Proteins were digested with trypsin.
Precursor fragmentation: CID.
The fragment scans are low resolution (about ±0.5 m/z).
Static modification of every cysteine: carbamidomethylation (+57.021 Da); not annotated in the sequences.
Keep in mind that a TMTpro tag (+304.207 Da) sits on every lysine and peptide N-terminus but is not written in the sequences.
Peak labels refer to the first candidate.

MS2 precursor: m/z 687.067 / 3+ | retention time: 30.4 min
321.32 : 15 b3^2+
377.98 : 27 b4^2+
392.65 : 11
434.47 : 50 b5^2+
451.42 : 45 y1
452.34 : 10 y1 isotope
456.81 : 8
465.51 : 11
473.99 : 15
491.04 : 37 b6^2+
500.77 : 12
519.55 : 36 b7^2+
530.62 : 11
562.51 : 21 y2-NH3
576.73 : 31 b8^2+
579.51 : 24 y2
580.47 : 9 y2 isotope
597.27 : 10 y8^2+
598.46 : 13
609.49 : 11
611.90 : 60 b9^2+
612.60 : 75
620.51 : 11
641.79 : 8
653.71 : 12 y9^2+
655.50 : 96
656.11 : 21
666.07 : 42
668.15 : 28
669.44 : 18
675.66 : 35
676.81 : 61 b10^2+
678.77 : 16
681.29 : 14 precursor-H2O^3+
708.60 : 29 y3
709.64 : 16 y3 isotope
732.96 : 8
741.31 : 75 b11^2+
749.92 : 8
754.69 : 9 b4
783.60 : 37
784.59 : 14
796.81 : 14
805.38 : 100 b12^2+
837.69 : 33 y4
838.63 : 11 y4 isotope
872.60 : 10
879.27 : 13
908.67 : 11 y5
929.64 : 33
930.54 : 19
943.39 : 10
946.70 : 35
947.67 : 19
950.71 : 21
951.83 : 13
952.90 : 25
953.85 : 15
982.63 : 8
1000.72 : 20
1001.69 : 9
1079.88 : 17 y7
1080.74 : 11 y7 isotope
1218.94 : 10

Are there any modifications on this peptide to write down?
No.

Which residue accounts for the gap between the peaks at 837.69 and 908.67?
Gap 70.98: alanine (A), residue mass 71.04.

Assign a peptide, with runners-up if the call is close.
HQAILLGNAEEQK 0.99

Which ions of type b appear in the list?
b3, b4, b5, b6, b7, b8, b9, b10, b11 and b12.

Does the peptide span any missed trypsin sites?
The peptide contains none.

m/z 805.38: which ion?
m/z 805.38 = b12^2+; the first 12 residues (HQAILLGNAEEQ), charge 2+.